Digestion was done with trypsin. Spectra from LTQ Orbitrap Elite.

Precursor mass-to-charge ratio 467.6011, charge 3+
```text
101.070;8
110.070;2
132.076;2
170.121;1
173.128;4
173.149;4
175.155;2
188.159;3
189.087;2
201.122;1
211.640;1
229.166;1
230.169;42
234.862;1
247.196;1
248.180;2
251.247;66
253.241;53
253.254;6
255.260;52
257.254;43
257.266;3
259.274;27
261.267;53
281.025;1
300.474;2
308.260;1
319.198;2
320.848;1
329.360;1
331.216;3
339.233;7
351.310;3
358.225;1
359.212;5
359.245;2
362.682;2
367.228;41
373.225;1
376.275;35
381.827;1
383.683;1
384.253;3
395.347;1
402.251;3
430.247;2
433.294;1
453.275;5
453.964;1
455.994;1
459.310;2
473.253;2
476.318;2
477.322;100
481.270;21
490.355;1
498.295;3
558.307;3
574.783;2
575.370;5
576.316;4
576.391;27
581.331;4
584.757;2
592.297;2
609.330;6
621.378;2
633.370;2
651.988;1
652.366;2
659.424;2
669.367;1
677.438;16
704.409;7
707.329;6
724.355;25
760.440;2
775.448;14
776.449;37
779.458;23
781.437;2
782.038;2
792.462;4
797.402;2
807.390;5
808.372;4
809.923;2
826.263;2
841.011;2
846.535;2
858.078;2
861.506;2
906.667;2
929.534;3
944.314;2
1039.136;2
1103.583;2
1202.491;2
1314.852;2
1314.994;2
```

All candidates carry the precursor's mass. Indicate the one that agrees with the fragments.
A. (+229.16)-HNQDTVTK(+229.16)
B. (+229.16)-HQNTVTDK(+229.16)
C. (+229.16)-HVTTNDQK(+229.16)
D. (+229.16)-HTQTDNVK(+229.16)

A, (+229.16)-HNQDTVTK(+229.16). Number of matched b and y ions: 10 for A, 4 for B, 2 for C and 3 for D.

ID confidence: confident, 99%
Labelled peaks: y1 376.28, y2 477.32, y3 576.39, y4 677.44, y5 792.46, b1 367.23, b2 481.27, b3 609.33, b4 724.36, b4²⁺ 362.68, y1-NH3 359.25, y2-H2O 459.31, y4-H2O 659.42, b3-NH3 592.30, b4-NH3 707.33, b5-H2O 807.39, b5-NH3 808.37, a1 339.23, a2 453.28, a3 581.33, imm Q 101.07, imm H 110.07, tag ion 230.17